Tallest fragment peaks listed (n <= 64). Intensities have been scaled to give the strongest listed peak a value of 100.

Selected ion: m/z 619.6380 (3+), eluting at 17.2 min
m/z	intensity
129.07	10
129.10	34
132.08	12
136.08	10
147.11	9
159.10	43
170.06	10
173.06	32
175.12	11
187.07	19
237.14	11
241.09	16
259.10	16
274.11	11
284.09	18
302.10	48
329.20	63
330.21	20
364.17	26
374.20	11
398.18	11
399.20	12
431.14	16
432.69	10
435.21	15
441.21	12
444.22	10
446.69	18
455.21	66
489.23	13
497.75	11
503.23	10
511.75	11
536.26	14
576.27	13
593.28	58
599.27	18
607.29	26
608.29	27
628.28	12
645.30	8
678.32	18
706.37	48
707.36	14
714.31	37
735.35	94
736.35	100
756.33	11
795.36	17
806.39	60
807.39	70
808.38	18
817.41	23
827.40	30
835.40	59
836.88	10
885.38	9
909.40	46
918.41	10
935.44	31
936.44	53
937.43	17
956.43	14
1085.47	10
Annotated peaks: 147.11 -> y1 +K | 364.17 -> y3 +C(cam)G | 435.21 -> y4 +A | 536.26 -> y5 +T | 593.28 -> y6 +G | 706.37 -> y7 +L | 835.40 -> y8 +E | 237.14 -> b2 +VH | 374.20 -> b3 +H | 795.36 -> b7 | 398.18 -> b7^2 | 909.40 -> b8 +N | 455.21 -> b8^2 | 511.75 -> b9^2 +I | 576.27 -> b10^2 +E | 827.40 -> b15^2 | 129.10 -> y1-H2O | 817.41 -> y8-H2O | 608.29 -> y12-H2O^2 | 446.69 -> b8-NH3^2 | 503.23 -> b9-NH3^2 | 399.20 -> GNNI internal | 136.08 -> immonium Y
Possible peptides:
- VHHYSGNNIELGTAC(cam)GK - 0.99
Modified residues: carbamidomethylation on C15
Formula: C78H121N25O26S
Error: +15.4 ppm
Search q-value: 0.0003
From protein: Large ribosomal subunit protein eL30 (RPL30, P62888)
Peptide ends: one end was not made by the enzyme
Residues the ladder does not order: V1-H2, Y4-N7

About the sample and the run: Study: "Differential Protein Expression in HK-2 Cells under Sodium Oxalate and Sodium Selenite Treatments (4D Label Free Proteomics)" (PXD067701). The origin of the sample is Homo sapiens. Sample conditions: strain: HK-2; material: cells; treatment: sodium oxalate. Proteins were proteolysed with trypsin. Instrument: Q Exactive, HCD.